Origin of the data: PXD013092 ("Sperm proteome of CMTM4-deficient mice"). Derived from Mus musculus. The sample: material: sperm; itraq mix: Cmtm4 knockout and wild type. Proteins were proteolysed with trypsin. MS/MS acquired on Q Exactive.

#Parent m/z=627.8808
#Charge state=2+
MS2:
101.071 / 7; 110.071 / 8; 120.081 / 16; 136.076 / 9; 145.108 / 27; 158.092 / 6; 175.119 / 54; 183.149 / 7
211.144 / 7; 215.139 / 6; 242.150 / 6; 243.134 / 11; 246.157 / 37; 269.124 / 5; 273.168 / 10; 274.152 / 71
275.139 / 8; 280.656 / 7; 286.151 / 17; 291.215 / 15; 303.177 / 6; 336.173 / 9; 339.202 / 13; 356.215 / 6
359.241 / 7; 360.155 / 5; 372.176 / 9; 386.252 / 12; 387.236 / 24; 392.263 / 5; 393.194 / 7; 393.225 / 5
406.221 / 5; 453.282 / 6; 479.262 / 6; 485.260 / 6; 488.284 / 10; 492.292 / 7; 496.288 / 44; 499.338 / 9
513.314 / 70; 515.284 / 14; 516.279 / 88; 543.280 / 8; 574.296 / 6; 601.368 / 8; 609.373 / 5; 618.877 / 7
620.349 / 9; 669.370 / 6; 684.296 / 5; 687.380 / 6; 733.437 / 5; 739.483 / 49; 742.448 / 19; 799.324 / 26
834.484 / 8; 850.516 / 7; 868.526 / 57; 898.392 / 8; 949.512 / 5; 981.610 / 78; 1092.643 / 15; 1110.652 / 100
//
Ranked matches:
  [+144.1021]-EIEIIPLQR 0.99
Modifications: an iTRAQ 4-plex tag on the N-terminus
Formula: C54[13C]3H99N14[15N]O16
Error: +0.4 ppm
Share of listed intensity explained: 65%
Bond coverage: 6 of 8
Measured neutral mass: 1253.747 Da
Ions assigned: 101.071 (imm(Q)); 145.108 (whole tag); 158.092 (y1-NH3); 175.119 (y1); 183.149 (int. IP-CO); 211.144 (int. IP); 215.139 (int. IE-CO); 242.150 (int. LQ); 243.134 (int. IE); 246.157 (a1); 274.152 (b1); 286.151 (y2-NH3); 303.177 (y2); 339.202 (int. PLQ); 359.241 (a2); 387.236 (b2); 488.284 (a3); 496.288 (y4-NH3); 513.314 (y4); 516.279 (b3); 609.373 (y5-NH3); 618.877 (precursor-H2O^2+); 739.483 (y6); 742.448 (b5); 850.516 (y7-H2O); 868.526 (y7); 981.610 (y8)